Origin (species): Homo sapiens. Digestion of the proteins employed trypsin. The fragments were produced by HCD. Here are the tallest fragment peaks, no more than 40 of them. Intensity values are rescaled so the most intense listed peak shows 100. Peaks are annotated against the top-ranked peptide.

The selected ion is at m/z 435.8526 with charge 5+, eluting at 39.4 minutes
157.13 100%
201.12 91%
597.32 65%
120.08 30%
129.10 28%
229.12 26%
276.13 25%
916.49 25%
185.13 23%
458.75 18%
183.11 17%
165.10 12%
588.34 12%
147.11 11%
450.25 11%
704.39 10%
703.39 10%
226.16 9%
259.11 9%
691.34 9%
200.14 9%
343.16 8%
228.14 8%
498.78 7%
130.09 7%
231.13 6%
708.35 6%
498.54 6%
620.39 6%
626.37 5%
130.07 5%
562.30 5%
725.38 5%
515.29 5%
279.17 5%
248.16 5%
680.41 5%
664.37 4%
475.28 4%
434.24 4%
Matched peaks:
* 147.11 = y1
* 248.16 = y2
* 434.24 = y3
* 562.30 = y4
* 691.34 = y5
* 916.49 = y7
* 458.75 = y7²⁺
* 515.29 = y8²⁺
* 704.39 = y11²⁺
* 588.34 = y14³⁺
* 664.37 = y16³⁺
* 185.13 = b2
* 129.10 = y1-H2O
* 130.09 = y1-NH3
* 157.13 = a2
* 343.16 = internal-DLN
Call: ALDLNLKHQILPKEQWTK, probability 99%
Explained intensity: 42%
Cleavages seen: 10 of 17
Residues the ladder does not order: A1-L2, D3-L4, N5-K7, H8-I10, P12-K13